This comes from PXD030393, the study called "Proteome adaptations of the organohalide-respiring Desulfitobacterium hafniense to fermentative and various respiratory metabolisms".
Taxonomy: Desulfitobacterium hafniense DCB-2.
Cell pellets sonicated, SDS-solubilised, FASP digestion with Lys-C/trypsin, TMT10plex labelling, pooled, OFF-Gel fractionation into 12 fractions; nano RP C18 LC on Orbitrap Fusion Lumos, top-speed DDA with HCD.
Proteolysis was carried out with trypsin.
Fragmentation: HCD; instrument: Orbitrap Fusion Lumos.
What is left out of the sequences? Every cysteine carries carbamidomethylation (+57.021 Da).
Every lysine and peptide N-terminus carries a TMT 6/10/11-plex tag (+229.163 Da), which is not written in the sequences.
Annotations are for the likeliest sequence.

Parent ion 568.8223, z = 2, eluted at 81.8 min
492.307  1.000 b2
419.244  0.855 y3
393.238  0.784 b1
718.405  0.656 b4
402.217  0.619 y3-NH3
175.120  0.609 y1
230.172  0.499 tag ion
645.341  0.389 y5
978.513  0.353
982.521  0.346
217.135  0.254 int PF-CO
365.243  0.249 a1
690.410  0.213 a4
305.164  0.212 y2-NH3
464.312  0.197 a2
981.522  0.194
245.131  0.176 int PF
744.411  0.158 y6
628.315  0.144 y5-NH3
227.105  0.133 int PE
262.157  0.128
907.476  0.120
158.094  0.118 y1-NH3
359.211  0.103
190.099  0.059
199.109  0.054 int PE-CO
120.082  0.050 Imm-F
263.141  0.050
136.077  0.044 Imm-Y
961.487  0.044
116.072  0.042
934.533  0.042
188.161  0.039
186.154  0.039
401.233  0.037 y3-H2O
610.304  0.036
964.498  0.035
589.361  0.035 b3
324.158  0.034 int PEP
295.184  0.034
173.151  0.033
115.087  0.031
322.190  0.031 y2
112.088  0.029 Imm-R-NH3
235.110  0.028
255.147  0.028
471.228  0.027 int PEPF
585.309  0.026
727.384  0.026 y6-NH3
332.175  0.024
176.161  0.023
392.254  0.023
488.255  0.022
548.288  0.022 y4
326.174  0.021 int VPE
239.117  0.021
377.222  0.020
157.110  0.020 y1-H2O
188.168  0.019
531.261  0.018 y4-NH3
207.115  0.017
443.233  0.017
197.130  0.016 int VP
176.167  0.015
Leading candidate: YVPEPFR, 99%
Mods: only the fixed ones; Molecular formula: C52[13C]4H82N11[15N]O13; Precursor mass error: +6.3 ppm; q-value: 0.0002; Taxon: Desulfitobacterium hafniense; Observed mass: 1135.630 Da; Order not fixed by the main ion series: none